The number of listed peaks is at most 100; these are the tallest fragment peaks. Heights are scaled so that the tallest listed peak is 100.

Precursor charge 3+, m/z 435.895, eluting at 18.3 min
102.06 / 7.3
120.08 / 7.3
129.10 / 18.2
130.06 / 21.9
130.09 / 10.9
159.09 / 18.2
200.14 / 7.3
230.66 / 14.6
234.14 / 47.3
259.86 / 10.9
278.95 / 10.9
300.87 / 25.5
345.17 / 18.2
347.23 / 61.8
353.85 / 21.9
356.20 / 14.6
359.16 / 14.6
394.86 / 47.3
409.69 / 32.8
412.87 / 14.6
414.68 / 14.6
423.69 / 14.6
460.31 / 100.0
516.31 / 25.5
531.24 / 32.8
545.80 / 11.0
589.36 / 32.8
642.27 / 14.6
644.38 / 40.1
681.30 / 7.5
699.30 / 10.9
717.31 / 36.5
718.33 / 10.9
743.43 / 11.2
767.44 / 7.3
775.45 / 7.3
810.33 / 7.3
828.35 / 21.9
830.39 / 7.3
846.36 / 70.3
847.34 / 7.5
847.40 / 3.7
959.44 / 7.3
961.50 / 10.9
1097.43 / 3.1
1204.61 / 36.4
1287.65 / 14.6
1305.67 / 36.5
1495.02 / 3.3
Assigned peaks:
ion	m/z
y2 +SK	234.14
y3 +L	347.23
y4 +I	460.31
y4(2+)	230.66
y5 +E	589.36
y8 +ADW	961.50
y10 +DK	1204.61
b3 +TDK	345.17
b5 +AD	531.24
b6 +W	717.31
b6(2+)	359.16
b7 +E	846.36
b7(2+)	423.69
b8 +I	959.44
y1-18	129.10
b6-18	699.30
b7-18	828.35
b7-18(2+)	414.68
precursor	1305.67
int KA	200.14
E immonium	102.06
W immonium	159.09
Proposed peptide: TDKADWEILSK, probability 0.99
PTMs: none; Elemental formula: C58H92N14O20; Calculated monoisotopic mass: 1304.6612 Da; Matched intensity: 61%; Bonds covered: 7 of 10; Observed mass: 1304.663 Da; Order not fixed by the main ion series: D2-K3, A4-D5, S10-K11

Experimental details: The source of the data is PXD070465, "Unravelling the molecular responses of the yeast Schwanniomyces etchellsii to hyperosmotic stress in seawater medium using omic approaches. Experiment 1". Experimental condition: organism: Schwanniomyces etchellsii; strain: CECT 11406; material: yeast cells. Protease: trypsin. Acquisition was done on TripleTOF 6600+.